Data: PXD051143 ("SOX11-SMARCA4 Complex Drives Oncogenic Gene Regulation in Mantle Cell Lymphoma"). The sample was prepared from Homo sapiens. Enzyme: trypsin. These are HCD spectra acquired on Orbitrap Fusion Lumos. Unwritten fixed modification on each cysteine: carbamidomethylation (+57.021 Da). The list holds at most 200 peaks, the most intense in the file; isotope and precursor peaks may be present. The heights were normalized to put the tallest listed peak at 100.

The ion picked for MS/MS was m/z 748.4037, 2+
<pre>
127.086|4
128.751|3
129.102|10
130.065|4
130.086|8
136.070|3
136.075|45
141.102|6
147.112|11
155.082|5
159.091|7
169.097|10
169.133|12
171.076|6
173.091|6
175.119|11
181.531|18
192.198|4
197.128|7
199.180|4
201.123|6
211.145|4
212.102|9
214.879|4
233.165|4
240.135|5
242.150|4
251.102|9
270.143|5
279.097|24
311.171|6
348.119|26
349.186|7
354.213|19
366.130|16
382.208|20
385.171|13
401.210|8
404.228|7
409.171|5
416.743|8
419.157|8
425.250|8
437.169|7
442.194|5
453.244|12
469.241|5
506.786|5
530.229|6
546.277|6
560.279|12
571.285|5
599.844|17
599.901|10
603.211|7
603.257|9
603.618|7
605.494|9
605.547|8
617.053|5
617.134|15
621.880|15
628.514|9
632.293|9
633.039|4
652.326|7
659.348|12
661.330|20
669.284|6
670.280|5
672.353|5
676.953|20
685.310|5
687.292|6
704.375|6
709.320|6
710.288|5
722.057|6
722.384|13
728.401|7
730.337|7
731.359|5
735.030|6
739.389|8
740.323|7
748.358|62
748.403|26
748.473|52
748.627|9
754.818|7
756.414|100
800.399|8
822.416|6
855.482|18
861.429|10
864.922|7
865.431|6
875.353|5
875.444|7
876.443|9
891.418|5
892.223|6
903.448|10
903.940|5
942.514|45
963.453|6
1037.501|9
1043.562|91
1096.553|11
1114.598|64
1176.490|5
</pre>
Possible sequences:
#1 AGGPVATSVPIGWQR, probability 99%
Mods: none
Formula: C67H106N20O19
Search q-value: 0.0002
Species: Homo sapiens
Observed mass: 1494.793 Da
Peak assignments:
175.119	y1
546.277	y4
756.414	y6
855.482	y7
942.514	y8
1043.562	y9
1114.598	y10
382.208	b5
453.244	b6
704.375	y14-NH3²⁺
722.384	b9-H2O
354.213	a5
425.250	a6
748.403	precursor²⁺
212.102	int. GGP
311.171	int. GGPV
159.091	W immonium